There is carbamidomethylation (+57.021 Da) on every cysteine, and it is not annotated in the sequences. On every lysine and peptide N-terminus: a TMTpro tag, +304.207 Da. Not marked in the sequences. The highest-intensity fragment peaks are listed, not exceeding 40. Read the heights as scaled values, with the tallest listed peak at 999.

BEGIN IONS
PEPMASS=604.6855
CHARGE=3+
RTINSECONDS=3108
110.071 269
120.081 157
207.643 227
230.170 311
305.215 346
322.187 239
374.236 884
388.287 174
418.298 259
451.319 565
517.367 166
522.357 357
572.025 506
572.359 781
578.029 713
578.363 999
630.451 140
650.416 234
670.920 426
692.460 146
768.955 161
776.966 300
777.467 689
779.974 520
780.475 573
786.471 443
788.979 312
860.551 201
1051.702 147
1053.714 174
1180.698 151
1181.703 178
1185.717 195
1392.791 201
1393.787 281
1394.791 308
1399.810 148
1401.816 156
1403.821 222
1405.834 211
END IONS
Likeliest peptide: S[Phospho]PLRNPLQAK (secure)
Molecular formula: C65[13C]14H137N18[15N]4O23P
Calculated monoisotopic mass: 1811.0316 Da
Bond coverage: 5 of 9
Protein: Zinc finger protein 40 (HIVEP1, P15822)
Position in protein: 65-74
Precursor neutral mass: 1811.035 Da
Stretches of unproven order: P2-N5, P6-L7
Peaks accounted for:
451.319 y1
522.357 y2
650.416 y3
860.551 y5
670.920 y9^2
572.025 precursor-H3PO4^3
305.215 intact tag
572.359 precursor-H3PO4^3 13C

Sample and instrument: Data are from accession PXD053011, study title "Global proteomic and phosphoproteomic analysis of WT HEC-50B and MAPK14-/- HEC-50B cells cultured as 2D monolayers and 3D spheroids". Material from Homo sapiens was analysed. The sample: strain: HEC-50B; material: cells; time: 12 days culture; extract: phosphopeptides (Fe-NTA enrichment); mixed conditions: wild type and MAPK14 knockout, 2D monolayer and 3D spheroid; fraction: 4. Protein cleavage by trypsin. Fragment spectra were generated by HCD and measured on Orbitrap Exploris 480.